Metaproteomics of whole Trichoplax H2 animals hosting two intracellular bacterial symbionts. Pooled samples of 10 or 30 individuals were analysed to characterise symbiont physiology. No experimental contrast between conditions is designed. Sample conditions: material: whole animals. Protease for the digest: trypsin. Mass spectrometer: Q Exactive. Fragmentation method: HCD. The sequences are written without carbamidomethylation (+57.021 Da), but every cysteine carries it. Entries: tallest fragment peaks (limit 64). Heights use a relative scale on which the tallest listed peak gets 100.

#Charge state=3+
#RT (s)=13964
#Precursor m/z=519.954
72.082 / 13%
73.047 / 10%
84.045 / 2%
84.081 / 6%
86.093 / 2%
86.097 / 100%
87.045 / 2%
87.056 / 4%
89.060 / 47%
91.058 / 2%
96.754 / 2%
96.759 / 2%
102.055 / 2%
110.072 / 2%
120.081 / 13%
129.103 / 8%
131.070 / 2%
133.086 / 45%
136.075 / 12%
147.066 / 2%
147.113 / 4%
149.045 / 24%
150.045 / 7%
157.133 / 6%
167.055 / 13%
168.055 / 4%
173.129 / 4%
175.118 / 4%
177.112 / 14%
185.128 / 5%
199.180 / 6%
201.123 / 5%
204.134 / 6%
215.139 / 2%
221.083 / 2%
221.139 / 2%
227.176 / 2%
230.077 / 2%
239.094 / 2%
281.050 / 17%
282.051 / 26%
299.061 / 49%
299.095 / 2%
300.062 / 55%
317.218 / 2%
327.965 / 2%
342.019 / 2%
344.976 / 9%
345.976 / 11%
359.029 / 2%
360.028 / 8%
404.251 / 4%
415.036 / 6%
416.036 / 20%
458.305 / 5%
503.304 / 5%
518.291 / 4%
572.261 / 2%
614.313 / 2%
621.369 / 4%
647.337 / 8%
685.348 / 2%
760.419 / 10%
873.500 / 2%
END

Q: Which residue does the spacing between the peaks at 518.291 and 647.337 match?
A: The match is glutamate (E): gap 129.046, residue mass 129.043.

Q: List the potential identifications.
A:
* IALSDNAIIENSLGK | 99%

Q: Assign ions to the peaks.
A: 86.097 = L/I immonium, 760.419 = y7, 647.337 = y6, 129.103 = y1-H2O, 84.081 = K-NH3 immonium, 157.133 = a2, 204.134 = y2, 185.128 = b2, 518.291 = y5, 147.113 = y1, 404.251 = y4, 87.056 = N immonium, 102.055 = E immonium, 317.218 = y3, 614.313 = b6, 685.348 = b7, 873.500 = y8, 84.045 = E-H2O immonium